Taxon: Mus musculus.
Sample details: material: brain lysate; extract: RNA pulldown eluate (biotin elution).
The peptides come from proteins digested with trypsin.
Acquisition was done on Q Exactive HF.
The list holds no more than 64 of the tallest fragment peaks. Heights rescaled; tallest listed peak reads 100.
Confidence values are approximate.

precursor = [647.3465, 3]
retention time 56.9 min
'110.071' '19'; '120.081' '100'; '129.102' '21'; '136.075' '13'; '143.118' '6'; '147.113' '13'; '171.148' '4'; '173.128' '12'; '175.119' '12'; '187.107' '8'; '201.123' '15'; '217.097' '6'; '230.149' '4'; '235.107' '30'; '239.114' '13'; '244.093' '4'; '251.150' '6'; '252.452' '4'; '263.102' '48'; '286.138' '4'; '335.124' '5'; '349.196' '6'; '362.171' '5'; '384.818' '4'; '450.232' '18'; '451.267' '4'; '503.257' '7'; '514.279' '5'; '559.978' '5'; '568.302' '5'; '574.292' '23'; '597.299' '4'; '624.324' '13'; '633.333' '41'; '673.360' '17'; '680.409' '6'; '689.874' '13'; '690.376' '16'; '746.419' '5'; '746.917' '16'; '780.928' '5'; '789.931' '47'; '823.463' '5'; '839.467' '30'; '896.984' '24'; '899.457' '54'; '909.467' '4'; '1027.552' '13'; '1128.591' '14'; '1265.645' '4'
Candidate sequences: {"FDVSLLHTKPEVAAQER": "99%"}
Formula: C86H138N24O27
Monoisotopic mass: 1939.0163 Da
Error: +0.7 ppm
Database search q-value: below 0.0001
From protein: Advillin (Avil, O88398)
Residues: 372-388
Protein's organism: Mus musculus
Measured neutral mass: 1939.018 Da
Order not fixed by the main ion series: P10-E11, A14-E16
Fragment ions: 175.119 is y1 +R; 503.257 is y4 +AQE; 574.292 is y5 +A; 673.360 is y6 +V; 899.457 is y8 +PE; 450.232 is y8 2+; 1027.552 is y9 +K; 514.279 is y9 2+; 1128.591 is y10 +T; 633.333 is y11 2+ +H; 689.874 is y12 2+ +L; 746.419 is y13 2+ +L; 789.931 is y14 2+ +S; 839.467 is y15 2+ +V; 559.978 is y15 3+; 896.984 is y16 2+ +D; 263.102 is b2 +FD; 362.171 is b3 +V; 624.324 is y11-H2O 2+; 780.928 is y14-H2O 2+; 235.107 is a2; 173.128 is SL-CO internal; 187.107 is VS internal; 201.123 is SL internal; 230.149 is TK internal; 239.114 is HT internal; 251.150 is LH internal; 451.267 is SLLH internal; 110.071 is immonium H; 120.081 is immonium F; 690.376 is y12 2+ iso1